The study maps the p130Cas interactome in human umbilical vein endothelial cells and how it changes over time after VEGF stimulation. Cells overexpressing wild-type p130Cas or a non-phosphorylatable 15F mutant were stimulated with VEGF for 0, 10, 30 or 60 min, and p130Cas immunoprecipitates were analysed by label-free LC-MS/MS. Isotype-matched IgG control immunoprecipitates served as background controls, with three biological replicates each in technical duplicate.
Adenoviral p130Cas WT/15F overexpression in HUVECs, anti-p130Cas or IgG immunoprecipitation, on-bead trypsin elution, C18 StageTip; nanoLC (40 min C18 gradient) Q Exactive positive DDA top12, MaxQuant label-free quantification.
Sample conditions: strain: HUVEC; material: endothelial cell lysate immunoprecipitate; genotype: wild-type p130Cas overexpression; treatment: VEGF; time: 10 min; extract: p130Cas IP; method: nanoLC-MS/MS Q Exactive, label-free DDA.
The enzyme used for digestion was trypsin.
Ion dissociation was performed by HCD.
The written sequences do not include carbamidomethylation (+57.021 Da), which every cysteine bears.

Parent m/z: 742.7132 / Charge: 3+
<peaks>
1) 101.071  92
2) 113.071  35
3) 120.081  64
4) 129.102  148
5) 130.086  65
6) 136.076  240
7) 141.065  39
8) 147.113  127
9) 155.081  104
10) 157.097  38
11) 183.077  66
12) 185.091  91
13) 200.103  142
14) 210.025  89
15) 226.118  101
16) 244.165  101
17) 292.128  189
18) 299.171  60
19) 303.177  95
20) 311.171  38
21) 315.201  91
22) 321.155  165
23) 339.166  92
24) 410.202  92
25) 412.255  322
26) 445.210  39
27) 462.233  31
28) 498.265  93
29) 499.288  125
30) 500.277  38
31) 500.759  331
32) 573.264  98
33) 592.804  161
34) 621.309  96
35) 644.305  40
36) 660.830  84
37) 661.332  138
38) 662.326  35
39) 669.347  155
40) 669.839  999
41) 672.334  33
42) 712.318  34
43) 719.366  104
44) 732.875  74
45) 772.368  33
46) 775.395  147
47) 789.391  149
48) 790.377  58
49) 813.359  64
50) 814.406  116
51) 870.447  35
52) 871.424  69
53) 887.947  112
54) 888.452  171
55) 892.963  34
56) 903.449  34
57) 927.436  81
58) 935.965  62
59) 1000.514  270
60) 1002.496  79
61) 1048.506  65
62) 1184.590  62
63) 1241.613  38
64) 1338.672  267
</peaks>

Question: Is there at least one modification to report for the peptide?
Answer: Yes, modified as follows: deamidation on Q16.

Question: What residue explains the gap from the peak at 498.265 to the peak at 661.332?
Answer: The difference is 163.067, which corresponds to tyrosine (Y), residue mass 163.063.

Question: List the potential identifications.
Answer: AQQGLYQVPGPSPQFQ[+0.9840]SPPAK
Confidence in the match: 95%

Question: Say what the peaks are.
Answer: imm Q at 101.071, imm F at 120.081, y1-H2O at 129.102, y1-NH3 at 130.086, imm Y at 136.076, y1 at 147.113, int. PG at 155.081, int. PS-CO at 157.097, b2-NH3 at 183.077, int. PS at 185.091, b2 at 200.103, int. PQ at 226.118, int. YQ at 292.128, int. QGL at 299.171, y3 at 315.201, int. PGPS at 339.166, int. PSPQ at 410.202, y4 at 412.255, int. QGLY at 462.233, b5 at 498.265, y5 at 499.288, y9^2 at 500.759, y11^2 at 592.804, y12^2 at 621.309, b6-NH3 at 644.305, y13-H2O^2 at 660.830, b6 at 661.332, y13^2 at 669.839, y14^2 at 719.366, b7-NH3 at 772.368, y7 at 775.395, b7 at 789.391, b8-H2O at 870.447, b8-NH3 at 871.424, b8 at 888.452, y8 at 903.449, y9 at 1000.514, y11 at 1184.590, y12 at 1241.613, y13 at 1338.672

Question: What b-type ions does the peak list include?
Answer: b2, b5, b6, b7 and b8.

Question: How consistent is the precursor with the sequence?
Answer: Compared with the calculated m/z (742.7112), the error amounts to +2.7 ppm.

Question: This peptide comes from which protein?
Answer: Breast cancer anti-estrogen resistance protein 1 (BCAR1, P56945), residues 123 to 143.